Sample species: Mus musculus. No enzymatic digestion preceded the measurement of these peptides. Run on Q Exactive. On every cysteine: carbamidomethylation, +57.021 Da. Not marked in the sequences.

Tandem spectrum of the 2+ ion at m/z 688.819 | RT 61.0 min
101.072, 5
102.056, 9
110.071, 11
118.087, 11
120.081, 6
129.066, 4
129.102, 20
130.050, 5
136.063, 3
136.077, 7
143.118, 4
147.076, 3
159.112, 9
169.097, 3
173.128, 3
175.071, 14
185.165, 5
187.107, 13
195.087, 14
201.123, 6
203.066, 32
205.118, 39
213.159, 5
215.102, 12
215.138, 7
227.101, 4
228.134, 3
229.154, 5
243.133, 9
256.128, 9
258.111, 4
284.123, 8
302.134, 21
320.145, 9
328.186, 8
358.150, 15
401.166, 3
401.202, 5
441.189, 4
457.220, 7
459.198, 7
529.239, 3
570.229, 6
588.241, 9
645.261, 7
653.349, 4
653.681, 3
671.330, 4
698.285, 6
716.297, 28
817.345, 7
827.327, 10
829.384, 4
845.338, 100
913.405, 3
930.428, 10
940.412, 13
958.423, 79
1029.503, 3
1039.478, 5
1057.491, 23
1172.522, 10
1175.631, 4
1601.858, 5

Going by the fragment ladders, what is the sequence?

Precursor m/z = 688.819, charge = 2+, neutral mass = 1375.623 Da.

Here is the y series, read from the C-terminus and starting from water plus a proton (19.018):
y1 118.087: +99.069 = V
y2 205.118: +87.031 = S
y3 320.145: +115.027 = D
What remains between the final y ion and the whole peptide (MH+)? 1056.49 = residues left unassigned

b-ion ladder, read starting at the N-terminus, from a single proton (1.007):
b2 195.087: +194.080 = a mass that would fit G + H
b3 358.150: +163.063 = Y
b4 459.198: +101.048 = T
b5 588.241: +129.043 = E
b6 645.261: +57.020 = G
b7 716.297: +71.036 = A
b8 845.338: +129.041 = E
b9 958.423: +113.085 = L/I
b10 1057.491: +99.068 = V
b11 1172.522: +115.031 = D
Final b -> MH+ less water: 186.10 = a mass that would fit W, or S + V

These steps get as far as [gap 194.080]YTEGAELVDSV, leaving the gaps open. Read L as L or I.

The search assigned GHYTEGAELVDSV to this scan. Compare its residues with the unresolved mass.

- GH: calculated 194.080, observed 194.080
Whole peptide: calculated 1375.626 Da, measured 1375.623.

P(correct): 0.99
Assignments: 118.087 [y1], 205.118 [y2], 320.145 [y3], 195.087 [b2], 358.150 [b3], 459.198 [b4], 588.241 [b5], 645.261 [b6], 716.297 [b7], 845.338 [b8], 958.423 [b9], 1057.491 [b10], 1172.522 [b11], 187.107 [y2-H2O], 302.134 [y3-H2O], 401.202 [y4-H2O], 441.189 [b4-H2O], 570.229 [b5-H2O], 698.285 [b7-H2O], 827.327 [b8-H2O], 940.412 [b9-H2O], 1039.478 [b10-H2O], 817.345 [a8], 930.428 [a9], 1029.503 [a10], 101.072 [internal-GA-CO], 129.066 [internal-GA], 175.071 [internal-DS-CO], 185.165 [internal-LV-CO], 203.066 [internal-DS], 213.159 [internal-LV], 215.102 [internal-VD], 215.138 [internal-EL-CO], 243.133 [internal-EL], 328.186 [internal-LVD], 102.056 [Imm-E], 110.071 [Imm-H], 136.077 [Imm-Y]